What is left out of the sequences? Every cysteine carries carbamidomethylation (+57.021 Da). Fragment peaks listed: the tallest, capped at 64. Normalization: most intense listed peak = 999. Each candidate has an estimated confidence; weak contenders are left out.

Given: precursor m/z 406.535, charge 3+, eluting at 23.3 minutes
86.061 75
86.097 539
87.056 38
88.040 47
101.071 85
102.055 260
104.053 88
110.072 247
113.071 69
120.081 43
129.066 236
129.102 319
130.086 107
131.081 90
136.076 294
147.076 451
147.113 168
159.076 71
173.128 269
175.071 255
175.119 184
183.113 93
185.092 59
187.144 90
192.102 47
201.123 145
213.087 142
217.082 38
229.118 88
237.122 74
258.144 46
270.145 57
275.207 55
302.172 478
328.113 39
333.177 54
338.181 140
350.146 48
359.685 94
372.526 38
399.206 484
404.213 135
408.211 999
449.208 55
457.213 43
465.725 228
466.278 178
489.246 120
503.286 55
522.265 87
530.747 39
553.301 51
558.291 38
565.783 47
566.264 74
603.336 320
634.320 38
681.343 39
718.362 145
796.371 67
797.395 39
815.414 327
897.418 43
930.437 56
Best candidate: SSLDPDHKYR (0.99)
Elemental formula: C52H80N16O18
Theoretical neutral mass: 1216.5836 Da
Explained intensity: 70%
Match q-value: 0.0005
Species: Homo sapiens
Cleavage: one end was not made by the enzyme
Labelled peaks:
86.097 → imm. L/I
88.040 → imm. D
110.072 → imm. H
136.076 → imm. Y
147.076 → a2
173.128 → int SL-28
175.071 → b2
175.119 → y1
183.113 → int SL-18
185.092 → int DP-28
201.123 → int SL
213.087 → int DP
229.118 → int LD
270.145 → b3-18
302.172 → y4^2+
328.113 → int DPD
338.181 → y2
350.146 → int PDH
359.685 → y5^2+
399.206 → y6-18^2+
408.211 → y6^2+
457.213 → y7-17^2+
465.725 → y7^2+
466.278 → y3
522.265 → y8^2+
565.783 → y9^2+
603.336 → y4
718.362 → y5
815.414 → y6
930.437 → y7

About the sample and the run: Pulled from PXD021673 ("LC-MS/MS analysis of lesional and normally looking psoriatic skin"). Taxonomy: Homo sapiens. Conditions of this sample: material: healthy skin; clinical group: healthy volunteer. Digest: trypsin. Note that the data were acquired on Q Exactive with HCD fragmentation.